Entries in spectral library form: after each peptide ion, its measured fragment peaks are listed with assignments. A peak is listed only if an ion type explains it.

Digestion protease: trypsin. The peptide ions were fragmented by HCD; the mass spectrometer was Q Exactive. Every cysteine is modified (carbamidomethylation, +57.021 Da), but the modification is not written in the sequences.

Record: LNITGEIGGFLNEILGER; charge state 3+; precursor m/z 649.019
143.1178=9 = int. IG-CO
159.0761=8 = int. TG
171.1123=8 = int. IG
175.1186=94 = y(1)
187.1438=9 = int. IT-CO
197.1277=10 = int. IT-H2O
200.1389=13 = a(2)
211.1075=29 = b(2)-NH3
215.1387=31 = int. IT
216.0972=9 = int. NE-CO
226.0818=8 = int. NE-H2O
228.1336=100 = b(2)
243.1336=18 = int. EI
244.0924=12 = int. NE
262.1183=22 = int. GGF
288.1185=13 = int. TGE
300.1550=11 = int. GEI
341.2181=10 = b(3)
357.1765=23 = int. LNE
361.1819=82 = y(3)
375.2018=12 = int. FLN
401.2005=9 = int. ITGE
425.2390=11 = b(4)-NH3
474.2661=93 = y(4)
587.3491=73 = y(5)
628.3286=8 = b(6)
716.3925=51 = y(6)
813.4066=8 = y(7)-NH3
830.4349=93 = y(7)
855.4553=8 = b(9)
943.5198=31 = y(8)
985.4985=20 = b(10)-NH3
1204.6292=25 = y(11)
Probability correct: 99%

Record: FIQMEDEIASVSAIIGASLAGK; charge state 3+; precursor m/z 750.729
159.0762=11 = int. AS
171.1125=8 = int. IG
173.1284=22 = int. SL-CO
183.1126=11 = int. SL-H2O
186.1235=9 = y(2)-H2O
201.1232=25 = int. SL
204.1339=31 = y(2)
215.1386=14 = int. EI-CO
216.0975=10 = int. GAS
233.1644=50 = a(2)
242.1495=10 = int. IQ
243.1339=11 = int. EI
245.0765=15 = int. ED
258.1443=15 = y(3)-NH3
261.1589=20 = b(2)
275.1709=38 = y(3)
329.1811=13 = int. IGAS
358.1596=10 = int. DEI
388.2549=17 = y(4)
389.2175=31 = b(3)
475.2871=25 = y(5)
546.3243=20 = y(6)
603.3456=100 = y(7)
649.2988=8 = b(5)
716.4286=74 = y(8)
764.3267=9 = b(6)
893.3680=44 = b(7)
1006.4542=19 = b(8)
1077.4916=18 = b(9)
1146.5168=22 = b(10)-H2O
1164.5220=10 = b(10)
1173.6858=8 = y(13)
Probability correct: 99%

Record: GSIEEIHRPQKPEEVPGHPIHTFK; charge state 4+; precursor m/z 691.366
201.1234=25 = int. SI
227.1027=11 = int. PE
240.1341=41 = b(3)-H2O
243.1341=15 = int. IE
258.1447=17 = b(3)
292.1406=13 = int. PGH
294.1810=21 = y(2)
348.2030=12 = int. HPI
356.1452=20 = int. PEE
371.7161=29 = y(6)²⁺
387.1870=12 = b(4)
395.2289=15 = y(3)
440.2457=13 = y(7)²⁺
455.2136=12 = int. PEEV
516.2302=12 = b(5)
517.2833=35 = y(9)²⁺
532.2883=25 = y(4)
596.3198=12 = int. PIHTF
687.1127=10 = p-NH3⁴⁺
687.3439=19 = y(12)-NH3²⁺
712.0483=14 = y(18)³⁺
724.4169=13 = y(6)-H2O
742.4246=100 = y(6)
749.7415=10 = y(19)³⁺
750.0773=17 = y(19)³⁺ iso1
835.7719=18 = y(21)³⁺
865.4469=23 = b(15)²⁺
922.4743=15 = b(8)
936.5062=11 = y(8)
942.4833=31 = b(17)²⁺
1011.0135=15 = b(18)²⁺
1033.5579=55 = y(9)
Probability correct: 99%

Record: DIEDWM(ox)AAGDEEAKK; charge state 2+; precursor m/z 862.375
129.1021=26 = y(1)-H2O
130.0861=8 = y(1)-NH3
147.1125=12 = y(1)
159.0913=21 = imm(W)
200.1389=8 = int. AK
201.1229=100 = a(2)
227.0658=4 = int. ED-H2O
229.1178=49 = b(2)
245.0764=9 = int. ED
274.1182=4 = int. DW-CO
275.2070=14 = y(2)
302.1132=5 = int. DW
330.1291=4 = int. EEA
334.1215=7 = int. WM(ox)
346.2441=13 = y(3)
358.1600=15 = b(3)
449.1492=5 = int. DWM(ox)
473.1873=27 = b(4)
475.2866=7 = y(4)
533.2474=4 = y(10)²⁺
594.2872=4 = y(11)-CH4SO²⁺
604.3289=17 = y(5)
617.7727=4 = y(11)-NH3²⁺
626.2877=10 = y(11)²⁺
631.2719=9 = a(5)
651.7996=3 = y(12)-CH4SO²⁺
659.2663=9 = b(5)
683.7977=4 = y(12)²⁺
684.3031=4 = y(12)²⁺ iso1
716.3216=4 = y(13)-CH4SO²⁺
719.3623=3 = y(6)
739.3157=4 = y(13)-H2O²⁺
748.3209=4 = y(13)²⁺
748.8236=5 = y(13)²⁺ iso1
776.3766=32 = y(7)
806.3035=5 = b(6)
830.3758=10 = p-CH4SO²⁺
847.4139=34 = y(8)
918.4508=59 = y(9)
1001.4873=21 = y(10)-CH4SO
1065.4857=27 = y(10)
1187.5684=10 = y(11)-CH4SO
1251.5642=10 = y(11)
1302.5973=7 = y(12)-CH4SO
1366.5941=10 = y(12)
1431.6404=7 = y(13)-CH4SO
1495.6285=4 = y(13)
Probability correct: 99%

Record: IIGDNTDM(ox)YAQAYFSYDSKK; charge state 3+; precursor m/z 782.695
199.1805=100 = a(2)
227.1752=27 = b(2)
275.2076=10 = y(2)
362.2393=21 = y(3)
371.2280=10 = a(4)
399.2232=15 = b(4)
477.2674=16 = y(4)
640.3315=14 = y(5)
727.3625=31 = y(6)
874.4271=28 = y(7)
1037.4910=31 = y(8)
1108.5305=30 = y(9)
1219.5653=14 = y(10)-NH3
1236.5876=25 = y(10)
1307.6266=17 = y(11)
1470.6895=11 = y(12)
Probability correct: 99%

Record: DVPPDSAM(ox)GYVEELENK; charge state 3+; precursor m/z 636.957
136.0755=87 = imm(Y)
147.1126=17 = y(1)
187.1074=100 = a(2)
197.1282=13 = int. VP
201.1231=10 = int. VE-CO
215.1025=15 = b(2)
215.1387=43 = int. EL-CO
225.1229=6 = int. EL-H2O
229.1179=11 = int. VE
243.1336=27 = int. EL
244.1275=8 = y(2)-NH3
259.0921=8 = int. EE
261.1553=36 = y(2)
310.1393=10 = int. PPD
358.1596=10 = int. VEE
372.1872=11 = y(3)-H2O
390.1970=13 = y(3)
397.1716=7 = int. PPDS
468.2089=20 = int. PPDSA
503.2817=19 = y(4)
615.2435=17 = int. PPDSAM(ox)
632.3248=18 = y(5)
743.3514=12 = y(6)-H2O
761.3664=42 = y(6)
815.8831=14 = y(15)-CH4SO²⁺
847.8815=16 = y(15)²⁺
860.4342=30 = y(7)
1080.5182=9 = y(9)
Probability correct: 99%